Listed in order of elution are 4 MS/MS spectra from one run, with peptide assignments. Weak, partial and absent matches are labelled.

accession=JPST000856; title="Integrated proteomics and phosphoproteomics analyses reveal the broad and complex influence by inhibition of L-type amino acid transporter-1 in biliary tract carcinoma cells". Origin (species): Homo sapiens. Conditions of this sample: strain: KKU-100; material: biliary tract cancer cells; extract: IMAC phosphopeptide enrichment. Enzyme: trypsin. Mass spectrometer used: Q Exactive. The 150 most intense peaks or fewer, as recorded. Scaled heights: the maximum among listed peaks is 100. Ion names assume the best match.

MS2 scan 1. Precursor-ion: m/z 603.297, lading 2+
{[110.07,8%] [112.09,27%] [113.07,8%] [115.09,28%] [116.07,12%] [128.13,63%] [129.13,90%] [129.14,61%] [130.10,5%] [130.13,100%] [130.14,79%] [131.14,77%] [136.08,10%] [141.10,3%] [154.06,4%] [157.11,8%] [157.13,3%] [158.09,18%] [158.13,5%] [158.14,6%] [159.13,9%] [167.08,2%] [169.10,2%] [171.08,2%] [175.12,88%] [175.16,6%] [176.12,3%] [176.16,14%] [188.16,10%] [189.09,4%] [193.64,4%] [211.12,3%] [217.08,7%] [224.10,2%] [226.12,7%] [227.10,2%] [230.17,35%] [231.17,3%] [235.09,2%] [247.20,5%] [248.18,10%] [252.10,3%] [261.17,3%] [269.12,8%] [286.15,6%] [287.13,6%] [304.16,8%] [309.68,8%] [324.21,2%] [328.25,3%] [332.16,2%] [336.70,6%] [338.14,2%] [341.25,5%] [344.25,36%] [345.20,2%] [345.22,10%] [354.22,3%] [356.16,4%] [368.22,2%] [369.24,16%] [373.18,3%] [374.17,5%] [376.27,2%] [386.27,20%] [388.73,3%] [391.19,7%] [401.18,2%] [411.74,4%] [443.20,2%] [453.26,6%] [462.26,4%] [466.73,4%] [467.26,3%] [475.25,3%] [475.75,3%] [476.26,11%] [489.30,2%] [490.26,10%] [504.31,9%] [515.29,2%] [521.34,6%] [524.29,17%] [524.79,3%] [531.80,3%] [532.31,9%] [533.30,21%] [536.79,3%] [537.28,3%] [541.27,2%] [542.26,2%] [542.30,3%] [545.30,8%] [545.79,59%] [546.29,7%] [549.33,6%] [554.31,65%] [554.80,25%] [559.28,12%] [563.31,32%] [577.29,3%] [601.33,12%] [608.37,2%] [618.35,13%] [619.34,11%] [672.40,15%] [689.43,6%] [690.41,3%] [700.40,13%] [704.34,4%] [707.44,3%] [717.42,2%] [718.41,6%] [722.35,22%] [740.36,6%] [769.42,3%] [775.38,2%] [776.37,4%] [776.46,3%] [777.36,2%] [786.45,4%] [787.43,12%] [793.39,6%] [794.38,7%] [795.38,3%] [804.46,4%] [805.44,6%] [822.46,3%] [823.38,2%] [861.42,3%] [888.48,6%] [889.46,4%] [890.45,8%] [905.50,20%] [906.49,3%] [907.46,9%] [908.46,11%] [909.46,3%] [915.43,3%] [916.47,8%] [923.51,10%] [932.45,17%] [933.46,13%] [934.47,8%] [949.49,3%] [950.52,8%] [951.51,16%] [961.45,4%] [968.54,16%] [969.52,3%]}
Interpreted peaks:
m/z 175.12: y1
m/z 304.16: y2
m/z 391.19: y3
m/z 490.26: y4
m/z 386.27: b1
m/z 549.33: b2
m/z 157.11: y1-H2O
m/z 158.09: y1-NH3
m/z 286.15: y2-H2O
m/z 287.13: y2-NH3
m/z 373.18: y3-H2O
m/z 374.17: y3-NH3
m/z 559.28: y5-H3PO4
m/z 722.35: y6-H3PO4
m/z 532.31: b2-NH3
m/z 618.35: b3-H3PO4
m/z 717.42: b4-H3PO4
m/z 804.46: b5-H3PO4
m/z 443.20: b5-NH3 2+
m/z 467.26: b6-H3PO4 2+
m/z 521.34: a2
m/z 554.31: prec-H3PO4 2+
m/z 112.09: imm(R-NH3)
m/z 136.08: imm(Y)
m/z 230.17: cleaved tag
m/z 128.13: tag reporter
m/z 129.13: tag reporter
m/z 129.14: tag reporter
m/z 130.13: tag reporter
m/z 130.14: tag reporter
m/z 131.14: tag reporter
m/z 176.12: y1 M+1
m/z 231.17: cleaved tag M+1
Possible sequences:
1. (+229.16)-RYS(+79.97)VSER, 0.99
Matched intensity: 51%
Precursor neutral mass: 1204.579 Da
Residues whose order the peaks leave open: none

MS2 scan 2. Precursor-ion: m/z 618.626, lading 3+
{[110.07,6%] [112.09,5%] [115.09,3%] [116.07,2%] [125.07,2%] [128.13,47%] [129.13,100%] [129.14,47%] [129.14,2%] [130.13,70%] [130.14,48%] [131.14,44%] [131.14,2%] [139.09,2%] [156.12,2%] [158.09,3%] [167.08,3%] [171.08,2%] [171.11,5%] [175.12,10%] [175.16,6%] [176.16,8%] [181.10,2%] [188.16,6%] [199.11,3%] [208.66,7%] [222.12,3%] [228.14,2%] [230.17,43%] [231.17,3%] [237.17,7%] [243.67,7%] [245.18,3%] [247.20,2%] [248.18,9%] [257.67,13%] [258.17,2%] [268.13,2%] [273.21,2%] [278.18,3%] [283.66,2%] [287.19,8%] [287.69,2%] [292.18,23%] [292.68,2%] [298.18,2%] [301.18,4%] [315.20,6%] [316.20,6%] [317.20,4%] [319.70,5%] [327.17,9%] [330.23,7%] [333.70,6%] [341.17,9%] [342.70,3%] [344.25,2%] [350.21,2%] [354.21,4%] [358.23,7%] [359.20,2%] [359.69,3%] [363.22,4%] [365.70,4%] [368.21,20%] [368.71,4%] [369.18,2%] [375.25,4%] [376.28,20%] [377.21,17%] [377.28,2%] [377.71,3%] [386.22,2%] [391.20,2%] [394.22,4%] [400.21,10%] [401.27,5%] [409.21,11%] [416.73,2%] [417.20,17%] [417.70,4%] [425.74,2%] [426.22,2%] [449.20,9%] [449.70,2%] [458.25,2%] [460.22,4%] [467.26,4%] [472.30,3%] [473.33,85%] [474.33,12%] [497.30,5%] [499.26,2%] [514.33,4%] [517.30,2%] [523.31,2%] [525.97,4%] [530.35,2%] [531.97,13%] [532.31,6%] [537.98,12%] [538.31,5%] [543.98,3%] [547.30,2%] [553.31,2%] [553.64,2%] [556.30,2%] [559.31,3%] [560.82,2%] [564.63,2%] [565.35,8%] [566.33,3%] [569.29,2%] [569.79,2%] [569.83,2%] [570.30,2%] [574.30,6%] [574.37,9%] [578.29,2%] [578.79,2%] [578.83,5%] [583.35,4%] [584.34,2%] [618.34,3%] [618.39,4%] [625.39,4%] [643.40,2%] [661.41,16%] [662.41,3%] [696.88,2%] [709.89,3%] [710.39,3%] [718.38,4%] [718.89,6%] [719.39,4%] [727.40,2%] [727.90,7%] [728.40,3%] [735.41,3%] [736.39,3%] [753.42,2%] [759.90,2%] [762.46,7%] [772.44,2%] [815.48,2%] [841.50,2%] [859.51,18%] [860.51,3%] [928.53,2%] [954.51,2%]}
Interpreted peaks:
m/z 376.28: y1
m/z 473.33: y2
m/z 237.17: y2 2+
m/z 574.37: y3
m/z 661.41: y4
m/z 762.46: y5
m/z 859.51: y6
m/z 358.23: b1
m/z 514.33: b2
m/z 257.67: b2 2+
m/z 341.17: b3 2+
m/z 643.40: y4-H2O
m/z 841.50: y6-H2O
m/z 928.53: y7-H3PO4
m/z 497.30: b2-NH3
m/z 583.35: b3-H3PO4
m/z 292.18: b3-H3PO4 2+
m/z 365.70: b4-H3PO4 2+
m/z 449.20: b5-H3PO4 2+
m/z 330.23: a1
m/z 112.09: imm(R-NH3)
m/z 230.17: cleaved tag
m/z 128.13: tag reporter
m/z 129.13: tag reporter
m/z 129.14: tag reporter
m/z 129.14: tag reporter
m/z 130.13: tag reporter
m/z 130.14: tag reporter
m/z 131.14: tag reporter
m/z 131.14: tag reporter
m/z 231.17: cleaved tag M+1
m/z 258.17: b2 2+ M+1
m/z 292.68: b3-H3PO4 2+ M+1
m/z 377.28: y1 M+1
m/z 449.70: b5-H3PO4 2+ M+1
m/z 474.33: y2 M+1
m/z 662.41: y4 M+1
m/z 860.51: y6 M+1
Possible sequences:
1. (+229.16)-QRS(+79.97)M(+15.99)S(+79.97)PTSTPK(+229.16), 0.99
Matched intensity: 60%
Precursor neutral mass: 1852.856 Da
Residues whose order the peaks leave open: M4-S5

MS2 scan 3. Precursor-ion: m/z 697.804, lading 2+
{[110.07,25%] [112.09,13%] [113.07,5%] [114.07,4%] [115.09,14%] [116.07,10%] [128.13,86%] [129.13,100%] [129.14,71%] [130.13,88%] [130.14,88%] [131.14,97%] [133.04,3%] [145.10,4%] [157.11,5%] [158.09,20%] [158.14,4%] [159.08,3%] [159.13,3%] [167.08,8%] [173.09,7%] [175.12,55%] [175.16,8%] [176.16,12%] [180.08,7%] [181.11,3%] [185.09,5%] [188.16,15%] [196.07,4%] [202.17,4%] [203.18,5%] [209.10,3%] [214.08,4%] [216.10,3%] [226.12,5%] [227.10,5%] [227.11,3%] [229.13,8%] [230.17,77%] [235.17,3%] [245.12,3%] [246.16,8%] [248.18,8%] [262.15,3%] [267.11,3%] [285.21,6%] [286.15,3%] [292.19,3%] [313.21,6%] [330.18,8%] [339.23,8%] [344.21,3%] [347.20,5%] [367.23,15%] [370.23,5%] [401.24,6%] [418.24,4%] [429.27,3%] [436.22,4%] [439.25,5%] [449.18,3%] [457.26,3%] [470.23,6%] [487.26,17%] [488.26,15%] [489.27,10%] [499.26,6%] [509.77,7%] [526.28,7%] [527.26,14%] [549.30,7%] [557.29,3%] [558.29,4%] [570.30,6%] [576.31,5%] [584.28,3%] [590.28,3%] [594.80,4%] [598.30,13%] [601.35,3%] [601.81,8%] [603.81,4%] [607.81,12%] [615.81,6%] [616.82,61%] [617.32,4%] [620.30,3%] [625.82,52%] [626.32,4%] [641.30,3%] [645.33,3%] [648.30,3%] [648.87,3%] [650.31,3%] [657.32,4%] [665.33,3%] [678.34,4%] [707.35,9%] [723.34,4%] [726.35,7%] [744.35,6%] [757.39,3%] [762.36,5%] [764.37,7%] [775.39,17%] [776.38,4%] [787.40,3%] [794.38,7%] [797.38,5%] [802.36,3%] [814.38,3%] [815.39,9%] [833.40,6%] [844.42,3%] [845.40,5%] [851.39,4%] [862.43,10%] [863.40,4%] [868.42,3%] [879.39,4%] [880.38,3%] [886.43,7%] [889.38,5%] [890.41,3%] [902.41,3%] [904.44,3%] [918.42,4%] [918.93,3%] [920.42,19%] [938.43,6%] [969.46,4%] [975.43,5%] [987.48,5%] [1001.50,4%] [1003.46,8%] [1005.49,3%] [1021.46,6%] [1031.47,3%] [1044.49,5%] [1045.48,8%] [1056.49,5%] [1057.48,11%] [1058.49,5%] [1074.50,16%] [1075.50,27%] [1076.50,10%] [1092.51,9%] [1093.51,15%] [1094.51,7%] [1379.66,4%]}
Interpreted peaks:
m/z 175.12: y1
m/z 246.16: y2
m/z 347.20: y3
m/z 418.24: y4
m/z 489.27: y5
m/z 576.31: y6
m/z 707.35: y7
m/z 794.38: y8
m/z 157.11: y1-H2O
m/z 158.09: y1-NH3
m/z 229.13: y2-NH3
m/z 330.18: y3-NH3
m/z 558.29: y6-H2O
m/z 776.38: y8-H2O
m/z 863.40: y9-H3PO4
m/z 920.42: y10-H3PO4
m/z 370.23: b2-CH4SO
m/z 590.28: b4-H3PO4
m/z 879.39: b7-H3PO4
m/z 112.09: imm(R-NH3)
m/z 230.17: cleaved tag
m/z 128.13: tag reporter
m/z 129.13: tag reporter
m/z 129.14: tag reporter
m/z 130.13: tag reporter
m/z 130.14: tag reporter
m/z 131.14: tag reporter
Possible sequences:
1. (+229.16)-M(+15.99)GS(+79.97)SMSAATAR, 0.65
2. (+229.16)-M(+15.99)GSS(+79.97)MSAATAR, 0.30
The site of the modification is ambiguous.
Precursor neutral mass: 1393.593 Da

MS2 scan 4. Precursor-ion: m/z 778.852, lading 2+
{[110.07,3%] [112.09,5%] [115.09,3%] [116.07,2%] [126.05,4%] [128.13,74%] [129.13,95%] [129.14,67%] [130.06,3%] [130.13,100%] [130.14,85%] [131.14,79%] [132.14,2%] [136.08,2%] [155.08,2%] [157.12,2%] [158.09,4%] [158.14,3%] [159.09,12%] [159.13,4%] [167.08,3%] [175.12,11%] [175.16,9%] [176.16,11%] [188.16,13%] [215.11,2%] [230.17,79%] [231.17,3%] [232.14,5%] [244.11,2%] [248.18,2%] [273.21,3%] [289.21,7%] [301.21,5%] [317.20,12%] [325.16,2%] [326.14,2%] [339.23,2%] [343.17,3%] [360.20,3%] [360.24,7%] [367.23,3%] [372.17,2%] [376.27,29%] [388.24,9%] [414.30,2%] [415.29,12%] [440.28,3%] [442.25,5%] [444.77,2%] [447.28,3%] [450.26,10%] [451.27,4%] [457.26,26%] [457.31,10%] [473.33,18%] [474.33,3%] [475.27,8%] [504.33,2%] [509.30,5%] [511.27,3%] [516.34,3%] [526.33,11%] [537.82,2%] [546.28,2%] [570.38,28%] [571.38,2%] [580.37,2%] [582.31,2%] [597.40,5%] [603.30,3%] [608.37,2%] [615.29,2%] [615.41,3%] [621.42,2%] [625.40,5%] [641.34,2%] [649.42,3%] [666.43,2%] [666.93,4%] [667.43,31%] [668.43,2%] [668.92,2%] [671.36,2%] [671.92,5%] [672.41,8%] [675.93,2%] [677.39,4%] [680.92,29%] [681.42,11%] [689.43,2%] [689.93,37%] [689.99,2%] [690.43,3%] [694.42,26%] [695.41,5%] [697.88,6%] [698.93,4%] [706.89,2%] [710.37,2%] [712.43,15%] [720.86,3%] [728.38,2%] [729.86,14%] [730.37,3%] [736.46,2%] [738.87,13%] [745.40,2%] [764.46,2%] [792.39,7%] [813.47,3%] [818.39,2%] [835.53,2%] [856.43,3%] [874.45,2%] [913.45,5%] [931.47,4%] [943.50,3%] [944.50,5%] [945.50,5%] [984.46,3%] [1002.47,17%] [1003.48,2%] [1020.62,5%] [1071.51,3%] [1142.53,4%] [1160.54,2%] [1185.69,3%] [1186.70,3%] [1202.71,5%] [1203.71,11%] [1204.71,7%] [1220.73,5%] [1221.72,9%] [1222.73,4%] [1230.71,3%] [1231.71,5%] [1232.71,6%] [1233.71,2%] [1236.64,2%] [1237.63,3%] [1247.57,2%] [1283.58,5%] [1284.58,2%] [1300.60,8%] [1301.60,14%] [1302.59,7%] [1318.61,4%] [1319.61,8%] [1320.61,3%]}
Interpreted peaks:
m/z 175.12: y1
m/z 232.14: y2
m/z 360.20: y3
m/z 546.28: y4
m/z 603.30: y5
m/z 818.39: y7
m/z 1002.47: y9
m/z 317.20: b1
m/z 388.24: b2
m/z 158.09: y1-NH3
m/z 215.11: y2-NH3
m/z 343.17: y3-NH3
m/z 984.46: y9-H2O
m/z 1142.53: y11-H3PO4
m/z 457.26: b3-H3PO4
m/z 641.34: b5-H3PO4
m/z 728.38: b6-H3PO4
m/z 856.43: b7-H3PO4
m/z 913.45: b8-H3PO4
m/z 289.21: a1
m/z 360.24: a2
m/z 729.86: prec-H3PO4 2+
m/z 112.09: imm(R-NH3)
m/z 159.09: imm(W)
m/z 230.17: cleaved tag
m/z 128.13: tag reporter
m/z 129.13: tag reporter
m/z 129.14: tag reporter
m/z 130.13: tag reporter
m/z 130.14: tag reporter
m/z 131.14: tag reporter
m/z 132.14: tag reporter M+1
m/z 231.17: cleaved tag M+1
m/z 730.37: prec-H3PO4 2+ M+1
m/z 1003.48: y9 M+1
Possible sequences:
1. (+229.16)-SAS(+79.97)PSSQGWQGR, 0.80
2. (+229.16)-SASPS(+79.97)SQGWQGR, 0.05
The site of the modification is ambiguous.
Precursor neutral mass: 1555.689 Da